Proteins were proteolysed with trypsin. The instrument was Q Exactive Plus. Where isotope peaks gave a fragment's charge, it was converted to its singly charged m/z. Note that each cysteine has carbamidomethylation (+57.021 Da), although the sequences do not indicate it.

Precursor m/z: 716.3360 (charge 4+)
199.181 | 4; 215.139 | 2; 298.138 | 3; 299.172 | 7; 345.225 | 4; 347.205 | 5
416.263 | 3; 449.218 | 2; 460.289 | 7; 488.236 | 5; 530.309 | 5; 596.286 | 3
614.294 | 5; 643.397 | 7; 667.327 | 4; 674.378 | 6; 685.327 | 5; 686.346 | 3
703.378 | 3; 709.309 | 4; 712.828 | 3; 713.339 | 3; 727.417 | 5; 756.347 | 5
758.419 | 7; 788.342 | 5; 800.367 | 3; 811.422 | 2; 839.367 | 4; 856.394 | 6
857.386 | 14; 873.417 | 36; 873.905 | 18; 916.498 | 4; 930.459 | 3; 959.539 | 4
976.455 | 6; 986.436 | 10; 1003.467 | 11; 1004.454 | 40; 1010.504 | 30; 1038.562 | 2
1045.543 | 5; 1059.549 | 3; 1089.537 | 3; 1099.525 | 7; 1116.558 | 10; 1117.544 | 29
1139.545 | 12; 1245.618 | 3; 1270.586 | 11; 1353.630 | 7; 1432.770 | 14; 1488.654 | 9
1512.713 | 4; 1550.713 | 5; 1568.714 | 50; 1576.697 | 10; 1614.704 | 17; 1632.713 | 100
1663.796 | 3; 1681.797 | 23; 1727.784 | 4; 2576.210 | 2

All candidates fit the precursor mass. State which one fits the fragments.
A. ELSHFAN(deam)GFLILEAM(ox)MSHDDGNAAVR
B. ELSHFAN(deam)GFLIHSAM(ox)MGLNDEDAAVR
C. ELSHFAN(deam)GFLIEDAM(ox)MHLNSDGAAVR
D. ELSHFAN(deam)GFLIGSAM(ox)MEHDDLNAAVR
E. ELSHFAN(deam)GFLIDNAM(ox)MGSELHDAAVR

D, peptide ELSHFAN(deam)GFLIGSAM(ox)MEHDDLNAAVR.

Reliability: strong, 90%
Alternative assignments: ELSHFAN(deam)GFLIGSAMM(ox)EHDDLNAAVR (very weak, 5%)
Fragment ions for the first candidate: {"y3 +AVR": 345.23, "y4 +A": 416.26, "y5 +N": 530.31, "y6 +L": 643.40, "y7 +D": 758.42, "y9 +HD": 1010.50, "y10 +E": 1139.55, "y11 +M": 1270.59, "y12++ +M(ox)": 709.31, "y13 +A": 1488.65, "y14++ +S": 788.34, "y15 +G": 1632.71, "y16++ +I": 873.42, "y18++ +FL": 1003.47, "b5": 614.29, "b6 +A": 685.33, "b7 +N(deam)": 800.37, "b8 +G": 857.39, "b9 +F": 1004.45, "b10 +L": 1117.54, "y12-CH4SO": 1353.63, "y14-CH4SO++": 756.35, "y15-CH4SO": 1568.71, "y15-H2O": 1614.70, "y16-CH4SO": 1681.80, "y16-H2O": 1727.78, "b4-H2O": 449.22, "b5-H2O": 596.29, "b6-H2O": 667.33, "b8-H2O": 839.37, "b9-H2O": 986.44, "b10-H2O": 1099.53, "a2": 215.14, "a9": 976.46, "a10": 1089.54, "int LNA": 299.17}